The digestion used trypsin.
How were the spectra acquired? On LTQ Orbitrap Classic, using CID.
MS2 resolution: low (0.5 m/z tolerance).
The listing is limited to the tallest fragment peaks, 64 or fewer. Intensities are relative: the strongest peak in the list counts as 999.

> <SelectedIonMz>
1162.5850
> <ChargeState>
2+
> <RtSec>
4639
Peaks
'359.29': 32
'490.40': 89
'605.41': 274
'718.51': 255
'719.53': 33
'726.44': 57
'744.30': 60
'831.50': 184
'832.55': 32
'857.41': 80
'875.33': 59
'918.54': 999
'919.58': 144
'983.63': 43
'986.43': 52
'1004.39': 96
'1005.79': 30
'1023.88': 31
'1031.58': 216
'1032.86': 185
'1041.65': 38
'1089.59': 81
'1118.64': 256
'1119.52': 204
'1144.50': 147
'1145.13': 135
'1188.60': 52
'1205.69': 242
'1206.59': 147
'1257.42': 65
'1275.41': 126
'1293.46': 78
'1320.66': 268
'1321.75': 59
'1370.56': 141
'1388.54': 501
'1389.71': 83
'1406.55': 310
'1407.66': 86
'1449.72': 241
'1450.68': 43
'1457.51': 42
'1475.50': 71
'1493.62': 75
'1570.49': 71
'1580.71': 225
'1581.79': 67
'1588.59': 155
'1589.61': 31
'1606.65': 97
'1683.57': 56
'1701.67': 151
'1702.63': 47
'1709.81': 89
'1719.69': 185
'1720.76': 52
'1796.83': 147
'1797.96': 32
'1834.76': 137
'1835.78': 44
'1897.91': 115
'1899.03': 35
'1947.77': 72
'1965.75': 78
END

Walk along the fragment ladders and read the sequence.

Charge 2+ and m/z 1162.5850 put the neutral mass of the precursor at 2323.155 Da.

Here is the y series, read from the C-terminus and starting from water plus a proton (19.018):
y? 359.29: +340.27 = residues not identified by this step
y? 490.40: +131.11 = M
y? 605.41: +115.01 = D
y? 718.51: +113.10 = L/I
y? 831.50: +112.99 = L/I
y? 918.54: +87.04 = S
y? 1031.58: +113.04 = L/I
y? 1118.64: +87.06 = S
y? 1205.69: +87.05 = S
y? 1320.66: +114.97 = D
y? 1449.72: +129.06 = E
y? 1580.71: +130.99 = M
y? 1709.81: +129.10 = E
y? 1796.83: +87.02 = S
y? 1897.91: +101.08 = T
Last y ion to MH+: 426.25 = residues not identified by this step

With a proton (1.007) as the starting point, the b ladder from the N-terminus reads:
b? 744.30: +743.29 = residues not identified by this step
b? 875.33: +131.03 = M
b? 1004.39: +129.06 = E
b? 1293.46: +289.07 = perhaps C + W (order unknown)
b? 1406.55: +113.09 = L/I
b? 1493.62: +87.07 = S
b? 1606.65: +113.03 = L/I
b? 1719.69: +113.04 = L/I
b? 1834.76: +115.07 = D
b? 1965.75: +130.99 = M
Remaining mass between the last b ion and MH+ - H2O: 340.40 = residues not identified by this step

What the steps support is <gap 426.25>TSEMEDSSLSLLDM<gap 340.27>; they leave the rest open. I and L are not distinguished.

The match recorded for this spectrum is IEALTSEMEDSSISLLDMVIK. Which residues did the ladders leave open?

426.25 Da is IEAL, whose residues add up to 426.248.
340.27 Da is VIK, whose residues add up to 340.247.
Whole peptide: calculated 2323.154 Da, measured 2323.155.

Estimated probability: 0.99
What each peak is: y3 = 359.29, y4 = 490.40, y5 = 605.41, y6 = 718.51, y7 = 831.50, y8 = 918.54, y9 = 1031.58, y10 = 1118.64, y11 = 1205.69, y12 = 1320.66, y13 = 1449.72, y14 = 1580.71, y15 = 1709.81, y16 = 1796.83, y17 = 1897.91, y19²⁺ = 1041.65, b7 = 744.30, b8 = 875.33, b9 = 1004.39, b12 = 1293.46, b13 = 1406.55, b14 = 1493.62, b15 = 1606.65, b16 = 1719.69, b17 = 1834.76, b18 = 1965.75, b7-H2O = 726.44, b8-H2O = 857.41, b9-H2O = 986.43, b13-H2O = 1388.54, b14-H2O = 1475.50, b18-H2O = 1947.77, y6 iso1 = 719.53, y7 iso1 = 832.55, y8 iso1 = 919.58, y12 iso1 = 1321.75, b13-H2O iso1 = 1389.71, b13 iso1 = 1407.66, y13 iso1 = 1450.68, y14 iso1 = 1581.79, b16 iso1 = 1720.76, y16 iso1 = 1797.96, b17 iso1 = 1835.78, y17 iso1 = 1899.03